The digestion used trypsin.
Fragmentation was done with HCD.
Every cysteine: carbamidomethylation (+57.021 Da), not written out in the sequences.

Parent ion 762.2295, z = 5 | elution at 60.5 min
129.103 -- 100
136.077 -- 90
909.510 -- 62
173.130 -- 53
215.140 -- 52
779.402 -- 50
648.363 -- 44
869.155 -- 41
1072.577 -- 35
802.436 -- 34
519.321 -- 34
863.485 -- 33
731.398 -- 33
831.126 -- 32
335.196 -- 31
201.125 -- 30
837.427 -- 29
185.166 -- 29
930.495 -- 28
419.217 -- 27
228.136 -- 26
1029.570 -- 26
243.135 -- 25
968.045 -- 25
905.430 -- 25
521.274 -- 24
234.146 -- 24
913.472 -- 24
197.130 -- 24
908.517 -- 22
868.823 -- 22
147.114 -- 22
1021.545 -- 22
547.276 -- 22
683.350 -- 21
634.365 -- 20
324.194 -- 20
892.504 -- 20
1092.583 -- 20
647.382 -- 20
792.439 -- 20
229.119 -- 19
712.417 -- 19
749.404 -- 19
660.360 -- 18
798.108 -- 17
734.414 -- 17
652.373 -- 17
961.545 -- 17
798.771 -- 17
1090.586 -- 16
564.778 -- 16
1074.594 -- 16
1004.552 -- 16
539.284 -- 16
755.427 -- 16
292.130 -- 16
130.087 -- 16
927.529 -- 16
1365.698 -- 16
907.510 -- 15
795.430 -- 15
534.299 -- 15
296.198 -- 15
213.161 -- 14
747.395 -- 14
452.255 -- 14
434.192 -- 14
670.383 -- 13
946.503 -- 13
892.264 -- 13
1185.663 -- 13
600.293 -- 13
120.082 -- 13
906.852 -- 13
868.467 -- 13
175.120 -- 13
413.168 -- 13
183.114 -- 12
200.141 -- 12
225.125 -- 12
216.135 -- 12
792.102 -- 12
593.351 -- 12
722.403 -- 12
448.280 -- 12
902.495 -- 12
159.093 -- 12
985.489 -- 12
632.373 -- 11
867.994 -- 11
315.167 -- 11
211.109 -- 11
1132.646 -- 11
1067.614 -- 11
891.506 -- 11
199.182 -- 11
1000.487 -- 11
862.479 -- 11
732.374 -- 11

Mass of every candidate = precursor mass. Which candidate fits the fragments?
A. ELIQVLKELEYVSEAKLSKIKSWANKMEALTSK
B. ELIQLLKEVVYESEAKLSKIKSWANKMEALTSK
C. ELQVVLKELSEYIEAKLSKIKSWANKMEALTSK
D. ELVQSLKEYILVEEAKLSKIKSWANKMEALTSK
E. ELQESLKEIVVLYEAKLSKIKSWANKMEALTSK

D, sequence ELVQSLKEYILVEEAKLSKIKSWANKMEALTSK. Matching b and y ions: 18 for A, 18 for B, 18 for C, 24 for D and 18 for E.

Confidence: 99%
Fragment ions: y1-H2O (129.103); y1-NH3 (130.087); immonium Y (136.077); y1 (147.114); y3-H2O^2+ (159.093); int SL-CO (173.130); int SL-H2O (183.114); int LV-CO (185.166); int AK (200.141); int SL (201.125); int VE-H2O (211.109); int LV (213.161); a2 (215.140); y2-H2O (216.135); b2-H2O (225.125); int VQ (228.136); int VE (229.119); y2 (234.146); b2 (243.135); int VQS (315.167); b3-H2O (324.194); y3 (335.196); y4 (448.280); b4-H2O (452.255); y5 (519.321); int LKEY (534.299); b5-H2O (539.284); y6 (648.363); b6-H2O (652.373); b6 (670.383); y12^2+ (683.350); b19^3+ (734.414); y13^2+ (747.395); y7 (779.402); y14-NH3^2+ (795.430); y21^3+ (798.108); y22^3+ (831.126); y15^2+ (867.994); y23^3+ (868.823); y23^3+ 13C (869.155); y16-H2O^2+ (902.495); y8 (907.510); b8-H2O (909.510); b8 (927.529); y17^2+ (968.045); y9 (1021.545); y19^2+ (1067.614); b9-H2O (1072.577); b9 (1090.586); y10 (1092.583); b10-H2O (1185.663); y12 (1365.698)